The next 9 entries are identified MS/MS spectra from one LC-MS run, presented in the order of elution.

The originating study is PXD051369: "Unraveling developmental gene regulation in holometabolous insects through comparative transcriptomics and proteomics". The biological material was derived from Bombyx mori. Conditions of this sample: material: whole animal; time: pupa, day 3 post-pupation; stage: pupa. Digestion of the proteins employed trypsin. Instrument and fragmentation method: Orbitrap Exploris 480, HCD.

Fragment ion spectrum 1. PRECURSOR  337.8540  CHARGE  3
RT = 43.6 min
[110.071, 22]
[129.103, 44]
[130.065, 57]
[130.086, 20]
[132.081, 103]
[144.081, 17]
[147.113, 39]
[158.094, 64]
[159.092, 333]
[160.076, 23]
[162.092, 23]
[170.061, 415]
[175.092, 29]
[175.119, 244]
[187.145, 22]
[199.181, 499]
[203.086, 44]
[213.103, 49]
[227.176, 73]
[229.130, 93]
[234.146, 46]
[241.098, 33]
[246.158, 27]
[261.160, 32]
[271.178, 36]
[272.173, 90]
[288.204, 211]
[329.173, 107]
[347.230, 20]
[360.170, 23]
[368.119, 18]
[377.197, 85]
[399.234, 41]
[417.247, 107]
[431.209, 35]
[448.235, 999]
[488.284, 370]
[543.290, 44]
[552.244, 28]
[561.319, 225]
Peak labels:
y1: 147.113
y2: 234.146
y3: 347.230
b5: 552.244
y1-H2O: 129.103
y1-NH3: 130.086
imm(H): 110.071
Interpretation: ALHDDILSK
Certainty: 90%
Backbone bonds with an ion: 4 of 8; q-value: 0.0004; Order taken from the database: A1-D5

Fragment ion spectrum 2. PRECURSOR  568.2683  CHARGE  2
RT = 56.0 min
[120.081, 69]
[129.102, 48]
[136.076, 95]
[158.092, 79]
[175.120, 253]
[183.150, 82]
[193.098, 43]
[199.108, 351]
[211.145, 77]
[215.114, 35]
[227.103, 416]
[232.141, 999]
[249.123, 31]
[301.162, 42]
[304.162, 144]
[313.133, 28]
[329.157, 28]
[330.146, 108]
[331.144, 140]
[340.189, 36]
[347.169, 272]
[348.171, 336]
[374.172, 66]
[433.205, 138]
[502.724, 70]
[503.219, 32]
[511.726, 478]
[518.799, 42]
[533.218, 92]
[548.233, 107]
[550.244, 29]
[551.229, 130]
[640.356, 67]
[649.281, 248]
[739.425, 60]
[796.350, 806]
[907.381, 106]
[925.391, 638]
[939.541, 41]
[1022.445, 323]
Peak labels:
y1: 175.120
y2: 304.162
y3: 433.205
y4: 548.233
y5: 649.281
y6: 796.350
y7: 925.391
y8: 1022.445
y8++: 511.726
b2: 211.145
b3: 340.189
y1-NH3: 158.092
y7-H2O: 907.381
y8-H2O++: 502.724
a2: 183.150
internal PE-CO: 199.108
internal PE: 227.103
internal FT: 249.123
internal PEF: 374.172
imm(F): 120.081
Interpretation: IPEFTDEER
Certainty: 99%
Backbone bonds with an ion: 8 of 8; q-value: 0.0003; Order taken from the database: none

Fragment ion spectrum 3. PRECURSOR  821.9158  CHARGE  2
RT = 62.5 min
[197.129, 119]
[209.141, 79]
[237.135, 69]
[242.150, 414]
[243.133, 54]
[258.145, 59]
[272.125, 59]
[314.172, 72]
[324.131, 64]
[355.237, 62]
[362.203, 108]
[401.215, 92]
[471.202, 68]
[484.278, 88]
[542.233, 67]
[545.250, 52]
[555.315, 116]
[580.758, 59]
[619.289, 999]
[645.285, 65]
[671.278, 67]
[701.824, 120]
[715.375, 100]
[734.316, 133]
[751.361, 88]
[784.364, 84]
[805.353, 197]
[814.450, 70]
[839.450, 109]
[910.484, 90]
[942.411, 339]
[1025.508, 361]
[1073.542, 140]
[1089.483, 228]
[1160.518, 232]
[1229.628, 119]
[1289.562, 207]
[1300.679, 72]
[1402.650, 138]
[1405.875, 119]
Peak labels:
y3: 401.215
y7: 715.375
y8: 814.450
y10: 1073.542
y12: 1229.628
y13: 1300.679
Interpretation: AAAEAGVC[+57.0215]VVGGTVPER
Certainty: 90%
Backbone bonds with an ion: 6 of 16; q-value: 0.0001; Order taken from the database: A1-E4, G6-V7, C8-V9, G11-V14, P15-R17

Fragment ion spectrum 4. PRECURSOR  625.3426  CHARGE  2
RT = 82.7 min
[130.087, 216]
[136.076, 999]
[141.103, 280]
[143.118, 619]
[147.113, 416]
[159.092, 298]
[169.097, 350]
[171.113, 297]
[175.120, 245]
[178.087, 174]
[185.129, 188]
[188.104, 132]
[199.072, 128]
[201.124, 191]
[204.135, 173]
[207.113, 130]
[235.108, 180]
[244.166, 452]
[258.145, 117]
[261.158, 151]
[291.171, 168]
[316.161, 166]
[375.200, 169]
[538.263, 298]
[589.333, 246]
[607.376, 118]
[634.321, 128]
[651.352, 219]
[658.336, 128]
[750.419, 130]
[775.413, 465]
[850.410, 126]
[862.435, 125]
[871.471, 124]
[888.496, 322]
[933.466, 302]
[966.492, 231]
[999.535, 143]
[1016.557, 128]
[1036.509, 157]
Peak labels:
y1: 147.113
y2: 261.158
y3: 375.200
y4: 538.263
y5: 651.352
y6: 750.419
y8: 966.492
b2: 171.113
y1-NH3: 130.087
y5-NH3: 634.321
y7-NH3: 862.435
a2: 143.118
internal LS: 201.124
imm(Y): 136.076
Interpretation: GILSEVIYNNK
Certainty: 99%
Backbone bonds with an ion: 8 of 10; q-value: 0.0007; Order taken from the database: G1-I2, S4-E5

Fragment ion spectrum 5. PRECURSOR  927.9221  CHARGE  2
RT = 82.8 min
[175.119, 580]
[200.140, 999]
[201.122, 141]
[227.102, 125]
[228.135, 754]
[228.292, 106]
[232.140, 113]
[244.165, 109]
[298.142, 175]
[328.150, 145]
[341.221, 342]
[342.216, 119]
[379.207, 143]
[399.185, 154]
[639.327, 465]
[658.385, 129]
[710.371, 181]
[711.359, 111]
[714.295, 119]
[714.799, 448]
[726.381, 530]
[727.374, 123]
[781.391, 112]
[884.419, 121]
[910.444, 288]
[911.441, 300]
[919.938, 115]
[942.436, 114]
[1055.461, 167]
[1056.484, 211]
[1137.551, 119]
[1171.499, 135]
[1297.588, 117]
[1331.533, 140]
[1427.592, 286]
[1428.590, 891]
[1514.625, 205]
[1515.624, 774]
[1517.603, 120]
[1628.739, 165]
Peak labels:
y1: 175.119
y3: 379.207
y5: 639.327
y6: 710.371
y7: 781.391
y9: 1055.461
y12: 1427.592
y12++: 714.295
y13: 1514.625
b2: 228.135
b3: 341.221
b14-H2O: 1515.624
a2: 200.140
internal IS: 201.122
Interpretation: NLISPC[+57.0215]DNC[+57.0215]AAPYGFR
Certainty: 99%
Backbone bonds with an ion: 9 of 15; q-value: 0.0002; Order taken from the database: N1-L2, P5-D7, N8-C9, P12-Y13, G14-F15

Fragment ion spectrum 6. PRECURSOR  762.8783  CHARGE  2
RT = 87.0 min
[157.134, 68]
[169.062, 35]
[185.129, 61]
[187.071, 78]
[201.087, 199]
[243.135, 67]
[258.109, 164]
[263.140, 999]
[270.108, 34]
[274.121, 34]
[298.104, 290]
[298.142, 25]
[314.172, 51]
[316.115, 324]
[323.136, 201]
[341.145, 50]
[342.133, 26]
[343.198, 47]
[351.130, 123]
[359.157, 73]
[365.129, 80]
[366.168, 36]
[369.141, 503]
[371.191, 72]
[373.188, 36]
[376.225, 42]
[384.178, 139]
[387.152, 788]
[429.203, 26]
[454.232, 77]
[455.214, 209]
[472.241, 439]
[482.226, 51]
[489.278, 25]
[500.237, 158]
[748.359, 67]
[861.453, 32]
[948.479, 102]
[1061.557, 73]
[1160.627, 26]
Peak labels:
y4: 489.278
y7: 748.359
y8: 861.453
y9: 948.479
y10: 1061.557
y11: 1160.627
b3: 365.129
y7-NH3++: 366.168
Interpretation: GFC[+57.0215]VISLGSDQSVR
Certainty: 90%
Backbone bonds with an ion: 6 of 13; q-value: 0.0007; Order taken from the database: G1-C3, G8-D10, Q11-R14

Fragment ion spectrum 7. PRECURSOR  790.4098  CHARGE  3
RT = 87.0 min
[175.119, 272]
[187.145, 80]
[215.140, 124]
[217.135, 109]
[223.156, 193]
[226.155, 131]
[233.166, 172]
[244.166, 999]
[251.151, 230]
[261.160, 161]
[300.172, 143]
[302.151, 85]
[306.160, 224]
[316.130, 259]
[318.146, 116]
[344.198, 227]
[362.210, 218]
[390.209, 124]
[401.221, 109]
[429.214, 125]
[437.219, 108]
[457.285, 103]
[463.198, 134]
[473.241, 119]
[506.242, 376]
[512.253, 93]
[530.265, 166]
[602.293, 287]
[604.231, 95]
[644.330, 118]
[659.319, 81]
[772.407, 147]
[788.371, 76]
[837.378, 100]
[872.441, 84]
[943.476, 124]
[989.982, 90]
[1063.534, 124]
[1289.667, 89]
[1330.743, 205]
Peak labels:
y2: 244.166
y6: 644.330
y8: 872.441
y9: 943.476
b3: 302.151
b12: 1289.667
b20++: 1063.534
y2-H2O: 226.155
a2: 217.135
internal PGY: 318.146
internal HAID: 437.219
Interpretation: FPGYLGAHVAYLHAIDSPTDPK
Certainty: 90%
Backbone bonds with an ion: 6 of 21; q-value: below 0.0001; Order taken from the database: F1-G3, Y4-L12, I15-D16, S17-D20, P21-K22

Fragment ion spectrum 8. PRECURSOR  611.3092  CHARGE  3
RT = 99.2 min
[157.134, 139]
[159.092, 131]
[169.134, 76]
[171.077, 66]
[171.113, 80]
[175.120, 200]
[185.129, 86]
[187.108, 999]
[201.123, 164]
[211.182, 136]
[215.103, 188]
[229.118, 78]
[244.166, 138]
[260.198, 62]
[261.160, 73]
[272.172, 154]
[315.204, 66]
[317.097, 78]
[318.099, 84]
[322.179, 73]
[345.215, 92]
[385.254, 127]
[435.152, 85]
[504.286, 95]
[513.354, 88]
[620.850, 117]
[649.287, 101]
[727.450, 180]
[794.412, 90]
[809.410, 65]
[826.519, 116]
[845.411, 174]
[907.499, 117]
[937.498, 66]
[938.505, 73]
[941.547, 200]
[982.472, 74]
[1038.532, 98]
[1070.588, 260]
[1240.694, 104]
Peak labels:
y1: 175.120
y2: 272.172
y3: 385.254
y4: 513.354
y6: 727.450
y7: 826.519
y8: 941.547
y9: 1070.588
y11: 1240.694
y11++: 620.850
y14++: 809.410
b2: 215.103
a2: 187.108
internal GL: 171.113
internal DDFG: 435.152
Interpretation: DVDDFGLEDVDVKLPR
Certainty: 99%
Backbone bonds with an ion: 10 of 15; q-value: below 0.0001; Order taken from the database: D1-V2, D3-F5, G6-L7, D11-V12

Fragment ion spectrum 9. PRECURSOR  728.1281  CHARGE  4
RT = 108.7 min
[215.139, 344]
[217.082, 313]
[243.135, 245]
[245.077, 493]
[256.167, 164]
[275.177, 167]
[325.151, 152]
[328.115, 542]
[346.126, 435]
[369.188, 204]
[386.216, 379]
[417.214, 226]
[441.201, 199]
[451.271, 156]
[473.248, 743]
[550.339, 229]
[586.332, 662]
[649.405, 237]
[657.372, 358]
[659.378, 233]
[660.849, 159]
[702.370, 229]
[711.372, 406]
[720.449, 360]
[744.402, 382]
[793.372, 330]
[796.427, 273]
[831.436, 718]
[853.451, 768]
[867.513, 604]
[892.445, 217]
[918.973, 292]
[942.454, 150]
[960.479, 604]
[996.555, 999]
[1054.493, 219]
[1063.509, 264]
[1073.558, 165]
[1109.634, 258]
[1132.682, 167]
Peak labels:
y3: 386.216
y4: 473.248
y5: 586.332
y6: 657.372
y7: 744.402
y8: 831.436
y9: 960.479
y10: 1073.558
b12++: 660.849
b13++: 711.372
b15++: 796.427
b16++: 853.451
b17++: 918.973
y3-NH3: 369.188
b13-H2O++: 702.370
internal TL: 215.139
internal DT: 217.082
internal LE: 243.135
Interpretation: LPNGQTRPLDIDTLGNMLESSALSPNR
Certainty: 90%
Backbone bonds with an ion: 12 of 26; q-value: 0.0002; Order taken from the database: L1-D12, L14-G15, P25-R27